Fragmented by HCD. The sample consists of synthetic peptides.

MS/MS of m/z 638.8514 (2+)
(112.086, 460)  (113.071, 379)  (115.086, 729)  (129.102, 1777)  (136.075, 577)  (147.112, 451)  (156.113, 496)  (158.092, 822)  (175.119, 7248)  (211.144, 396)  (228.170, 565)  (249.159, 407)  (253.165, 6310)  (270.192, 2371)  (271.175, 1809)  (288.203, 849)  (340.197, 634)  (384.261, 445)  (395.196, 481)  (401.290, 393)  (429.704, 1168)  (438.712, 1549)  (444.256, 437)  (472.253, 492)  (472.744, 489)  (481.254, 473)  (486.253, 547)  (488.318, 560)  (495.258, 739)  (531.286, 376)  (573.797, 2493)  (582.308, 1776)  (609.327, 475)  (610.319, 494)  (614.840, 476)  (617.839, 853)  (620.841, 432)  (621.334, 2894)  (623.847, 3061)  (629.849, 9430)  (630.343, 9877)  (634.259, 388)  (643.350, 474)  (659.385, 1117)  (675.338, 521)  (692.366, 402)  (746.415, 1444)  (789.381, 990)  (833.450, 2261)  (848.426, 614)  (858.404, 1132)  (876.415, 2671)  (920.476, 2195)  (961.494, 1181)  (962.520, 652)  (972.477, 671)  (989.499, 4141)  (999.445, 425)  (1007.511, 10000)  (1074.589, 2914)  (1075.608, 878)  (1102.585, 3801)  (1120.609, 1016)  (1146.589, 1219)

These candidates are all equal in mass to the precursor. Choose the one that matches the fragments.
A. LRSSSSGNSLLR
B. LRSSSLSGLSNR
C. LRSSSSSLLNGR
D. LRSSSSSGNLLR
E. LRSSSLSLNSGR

A, that is, LRSSSSGNSLLR. In terms of matched b and y ions, the counts are 21 for A, 10 for B, 11 for C, 17 for D and 10 for E.

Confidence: 99%
Assigned peaks: y1 (175.12); y2 (288.20); y3 (401.29); y4 (488.32); y6 (659.39); y7 (746.42); y8 (833.45); y9 (920.48); y10 (1007.51); y11 2+ (582.31); b2 (270.19); b4 (444.26); b5 (531.29); b7 (675.34); b8 (789.38); b8 2+ (395.20); b9 (876.42); b9 2+ (438.71); b10 (989.50); b10 2+ (495.26); b11 (1102.59); y1-NH3 (158.09); y2-NH3 (271.18); y3-NH3 (384.26); y11-NH3 (1146.59); y11-NH3 2+ (573.80); b2-NH3 (253.17); b3-NH3 (340.20); b9-H2O (858.40); b9-H2O 2+ (429.70); b10-NH3 (972.48); b10-H2O 2+ (486.25); a9 (848.43); a11 (1074.59); precursor-H2O 2+ (629.85); precursor-NH3 2+ (630.34); imm. R-NH3 (112.09)